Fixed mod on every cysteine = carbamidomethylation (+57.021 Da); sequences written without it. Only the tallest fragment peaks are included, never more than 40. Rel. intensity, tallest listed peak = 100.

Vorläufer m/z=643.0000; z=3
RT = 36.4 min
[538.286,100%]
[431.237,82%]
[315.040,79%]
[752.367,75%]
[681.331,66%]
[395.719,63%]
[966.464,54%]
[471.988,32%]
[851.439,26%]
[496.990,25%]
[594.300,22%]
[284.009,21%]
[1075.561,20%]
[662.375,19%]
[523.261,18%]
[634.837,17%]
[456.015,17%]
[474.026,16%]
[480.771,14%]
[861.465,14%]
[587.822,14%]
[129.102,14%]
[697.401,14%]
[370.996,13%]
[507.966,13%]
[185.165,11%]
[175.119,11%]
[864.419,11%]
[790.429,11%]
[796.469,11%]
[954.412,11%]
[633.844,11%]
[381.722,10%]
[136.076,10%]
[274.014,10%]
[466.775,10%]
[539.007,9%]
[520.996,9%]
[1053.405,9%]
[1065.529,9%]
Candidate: RPLHSAQAVDVASASNFR via the M+1 peak (confidence 0.90)
Molecular formula: C82H132N28O26 | Theoretical neutral mass: 1924.9868 Da | Cleavages seen: 10 of 17 | Species: Homo sapiens
Peak assignments: 175.119 = y1; 395.719 = b7^2; 431.237 = b8^2; 480.771 = b9^2; 523.261 = y4; 538.286 = b10^2; 587.822 = b11^2; 594.300 = y5; 662.375 = b6; 681.331 = y6; 752.367 = y7; 790.429 = b7; 851.439 = y8; 861.465 = b8; 966.464 = y9; 1065.529 = y10; 1075.561 = b10

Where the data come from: The specimen is from Homo sapiens. Digested with trypsin. The peptide ions were fragmented by HCD.